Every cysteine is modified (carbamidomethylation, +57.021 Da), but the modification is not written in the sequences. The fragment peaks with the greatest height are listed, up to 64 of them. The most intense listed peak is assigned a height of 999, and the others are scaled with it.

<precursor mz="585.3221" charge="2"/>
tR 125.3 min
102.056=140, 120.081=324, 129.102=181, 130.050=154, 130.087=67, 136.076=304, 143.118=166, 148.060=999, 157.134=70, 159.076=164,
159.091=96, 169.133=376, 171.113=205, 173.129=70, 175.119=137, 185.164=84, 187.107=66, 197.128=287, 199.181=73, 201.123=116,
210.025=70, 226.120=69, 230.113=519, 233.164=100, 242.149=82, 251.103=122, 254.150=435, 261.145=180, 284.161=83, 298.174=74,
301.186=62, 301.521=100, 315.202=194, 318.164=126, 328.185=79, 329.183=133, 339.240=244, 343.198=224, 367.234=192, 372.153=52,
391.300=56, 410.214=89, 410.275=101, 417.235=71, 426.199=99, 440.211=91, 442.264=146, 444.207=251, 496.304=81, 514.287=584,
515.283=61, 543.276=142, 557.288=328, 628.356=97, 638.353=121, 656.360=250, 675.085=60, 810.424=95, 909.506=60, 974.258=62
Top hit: TGAIVDVPVGLE
Match confidence: very high
Modifications: none
Calculated monoisotopic mass: 1168.6340 Da
Error: -3.7 ppm
Explained intensity: 50%
Bond coverage: 10 of 11
Observed mass: 1168.630 Da
Peptide ends: one end was not made by the enzyme
Order not shown by the fragments: T1-G2
Interpreted peaks:
102.056=140 [imm(E)], 120.081=324 [n/a], 129.102=181 [n/a], 130.050=154 [y1-H2O], 130.087=67 [n/a], 136.076=304 [n/a], 143.118=166 [n/a], 148.060=999 [y1], 157.134=70 [n/a], 159.076=164 [b2],
159.091=96 [n/a], 169.133=376 [n/a], 171.113=205 [n/a], 173.129=70 [n/a], 175.119=137 [n/a], 185.164=84 [n/a], 187.107=66 [n/a], 197.128=287 [n/a], 199.181=73 [n/a], 201.123=116 [n/a],
210.025=70 [n/a], 226.120=69 [n/a], 230.113=519 [b3], 233.164=100 [n/a], 242.149=82 [int(GAI)], 251.103=122 [n/a], 254.150=435 [int(PVG)], 261.145=180 [y2], 284.161=83 [n/a], 298.174=74 [n/a],
301.186=62 [n/a], 301.521=100 [n/a], 315.202=194 [a4], 318.164=126 [y3], 328.185=79 [int(IVD)], 329.183=133 [n/a], 339.240=244 [n/a], 343.198=224 [b4], 367.234=192 [int(PVGL)], 372.153=52 [n/a],
391.300=56 [n/a], 410.214=89 [n/a], 410.275=101 [n/a], 417.235=71 [y4], 426.199=99 [n/a], 440.211=91 [n/a], 442.264=146 [b5], 444.207=251 [n/a], 496.304=81 [n/a], 514.287=584 [y5],
515.283=61 [n/a], 543.276=142 [n/a], 557.288=328 [b6], 628.356=97 [n/a], 638.353=121 [b7-H2O], 656.360=250 [b7], 675.085=60 [n/a], 810.424=95 [n/a], 909.506=60 [b10], 974.258=62 [n/a]

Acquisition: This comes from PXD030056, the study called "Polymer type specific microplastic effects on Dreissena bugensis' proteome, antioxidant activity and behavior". This one is from Dreissena rostriformis bugensis. Experimental condition: material: digestive gland. Enzyme: trypsin. Acquisition instrument: Q Exactive HF-X.